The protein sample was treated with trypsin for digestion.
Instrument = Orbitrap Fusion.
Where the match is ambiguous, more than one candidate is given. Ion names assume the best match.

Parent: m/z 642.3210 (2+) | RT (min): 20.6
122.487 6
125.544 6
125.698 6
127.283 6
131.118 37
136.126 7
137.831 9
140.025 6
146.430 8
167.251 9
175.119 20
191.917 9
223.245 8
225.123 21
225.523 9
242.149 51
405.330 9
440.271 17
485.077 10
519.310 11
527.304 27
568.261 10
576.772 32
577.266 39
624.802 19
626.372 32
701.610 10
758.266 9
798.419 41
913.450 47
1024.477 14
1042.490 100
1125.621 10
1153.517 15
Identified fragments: 175.119 y1, 440.271 y3, 527.304 y4, 626.372 y5, 798.419 y7, 913.450 y8, 1042.490 y9, 242.149 b2, 1024.477 y9-H2O, 1153.517 y10-NH3, 576.772 y10-H2O^2, 577.266 y10-NH3^2, 225.123 b2-NH3
Interpretation: LQEDGDVSHKR (confidence 0.99)
Molecular formula: C52H86N18O20
Share of listed intensity explained: 68%